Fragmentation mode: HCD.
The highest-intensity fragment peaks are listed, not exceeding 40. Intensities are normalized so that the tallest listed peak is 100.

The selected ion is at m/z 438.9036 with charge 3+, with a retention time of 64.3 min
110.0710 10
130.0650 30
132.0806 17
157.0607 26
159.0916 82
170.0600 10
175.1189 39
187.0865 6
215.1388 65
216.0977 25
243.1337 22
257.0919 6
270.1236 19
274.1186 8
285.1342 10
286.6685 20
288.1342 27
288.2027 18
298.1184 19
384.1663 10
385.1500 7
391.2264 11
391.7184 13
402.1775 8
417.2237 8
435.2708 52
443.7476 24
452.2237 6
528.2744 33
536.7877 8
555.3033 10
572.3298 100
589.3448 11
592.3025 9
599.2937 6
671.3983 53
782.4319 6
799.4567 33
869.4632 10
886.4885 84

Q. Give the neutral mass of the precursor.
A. 1313.689 Da, which is the difference m/z − 1.00728 multiplied by 3.

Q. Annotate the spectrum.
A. 175.12 is y1 | 288.20 is y2 | 435.27 is y3 | 572.33 is y4 | 286.67 is y4²⁺ | 671.40 is y5 | 799.46 is y6 | 886.49 is y7 | 443.75 is y7²⁺ | 536.79 is y8²⁺ | 243.13 is b2 | 555.30 is y4-NH3 | 782.43 is y6-NH3 | 391.72 is y6-NH3²⁺ | 869.46 is y7-NH3 | 528.27 is y8-NH3²⁺ | 592.30 is y9-H2O²⁺ | 215.14 is a2 | 216.10 is SQ internal | 274.12 is WS internal | 285.13 is HF internal | 384.17 is WSQ-H2O internal | 402.18 is WSQ internal | 452.22 is SQVH internal | 110.07 is immonium H | 159.09 is immonium W

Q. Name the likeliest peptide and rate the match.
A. IEWSQVHFLR 99%

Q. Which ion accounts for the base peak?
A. m/z 572.3298 is assigned as y4, that is, the last 4 residues (HFLR), charge 1+.

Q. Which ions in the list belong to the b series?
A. b2.